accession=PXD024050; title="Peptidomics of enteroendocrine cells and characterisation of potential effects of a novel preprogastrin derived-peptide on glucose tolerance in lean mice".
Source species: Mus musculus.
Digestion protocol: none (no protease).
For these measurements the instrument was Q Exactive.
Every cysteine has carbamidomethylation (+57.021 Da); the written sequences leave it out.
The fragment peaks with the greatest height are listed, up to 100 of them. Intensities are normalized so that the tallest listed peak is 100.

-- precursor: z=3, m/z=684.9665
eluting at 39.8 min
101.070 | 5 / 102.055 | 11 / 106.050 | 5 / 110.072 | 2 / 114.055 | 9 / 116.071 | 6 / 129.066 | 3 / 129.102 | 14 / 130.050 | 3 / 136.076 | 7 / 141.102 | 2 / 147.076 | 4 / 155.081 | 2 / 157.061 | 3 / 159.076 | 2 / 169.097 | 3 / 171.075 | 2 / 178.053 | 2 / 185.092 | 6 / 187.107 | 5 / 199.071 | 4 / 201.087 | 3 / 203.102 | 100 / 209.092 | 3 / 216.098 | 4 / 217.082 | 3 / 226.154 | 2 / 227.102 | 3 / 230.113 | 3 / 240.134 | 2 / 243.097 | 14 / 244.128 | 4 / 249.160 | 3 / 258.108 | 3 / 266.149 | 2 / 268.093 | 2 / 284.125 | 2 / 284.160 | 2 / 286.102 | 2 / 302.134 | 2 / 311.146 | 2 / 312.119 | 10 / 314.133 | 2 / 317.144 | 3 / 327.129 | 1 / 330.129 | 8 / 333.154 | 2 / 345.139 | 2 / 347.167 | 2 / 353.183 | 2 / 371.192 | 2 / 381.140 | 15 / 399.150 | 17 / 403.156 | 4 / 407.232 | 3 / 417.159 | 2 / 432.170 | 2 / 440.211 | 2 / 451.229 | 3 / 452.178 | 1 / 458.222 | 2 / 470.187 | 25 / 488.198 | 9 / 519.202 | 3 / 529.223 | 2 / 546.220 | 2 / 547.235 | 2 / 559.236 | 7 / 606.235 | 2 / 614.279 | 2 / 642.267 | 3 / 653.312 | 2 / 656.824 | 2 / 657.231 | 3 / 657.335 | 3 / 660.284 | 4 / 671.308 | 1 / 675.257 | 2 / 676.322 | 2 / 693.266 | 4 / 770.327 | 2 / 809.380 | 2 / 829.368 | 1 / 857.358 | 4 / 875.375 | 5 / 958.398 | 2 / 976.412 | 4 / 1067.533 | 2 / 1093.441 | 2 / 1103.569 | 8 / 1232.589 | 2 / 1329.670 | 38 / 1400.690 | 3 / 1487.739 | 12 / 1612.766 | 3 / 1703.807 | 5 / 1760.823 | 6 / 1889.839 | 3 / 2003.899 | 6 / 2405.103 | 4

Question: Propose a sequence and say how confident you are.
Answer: [Acetyl]-AESSAATQSPSVSSSSSGAEPS [0.99]

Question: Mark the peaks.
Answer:
Q immonium: 101.070
E immonium: 102.055
y1: 106.050
b1: 114.055
int. GA: 129.066
int. SA: 159.076
int. SV-18: 169.097
y2-18: 185.092
int. SV: 187.107
int. ES-18: 199.071
int. AE: 201.087
y2: 203.102
int. EP-18: 209.092
int. QS: 216.098
int. ES: 217.082
int. EP: 227.102
int. TQ: 230.113
b2: 243.097
int. AAT: 244.128
int. GAE: 258.108
int. PSV-18: 266.149
int. PSV: 284.160
a3: 302.134
b3-18: 312.119
y3-18: 314.133
int. TQS: 317.144
b3: 330.129
int. SGAE: 345.139
int. SPSV: 371.192
b4-18: 399.150
b4: 417.159
int. PSVSS: 458.222
b5-18: 470.187
b5: 488.198
y6-18: 529.223
y6: 547.235
b6: 559.236
b7-18: 642.267
b7: 660.284
b8-18: 770.327
b9-18: 857.358
b9: 875.375

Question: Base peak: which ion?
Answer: The m/z 203.102 peak is y2, meaning the last 2 residues (PS), charge 1+.

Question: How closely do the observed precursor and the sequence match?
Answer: By calculation the m/z is 684.9662, which means an error of +0.5 ppm.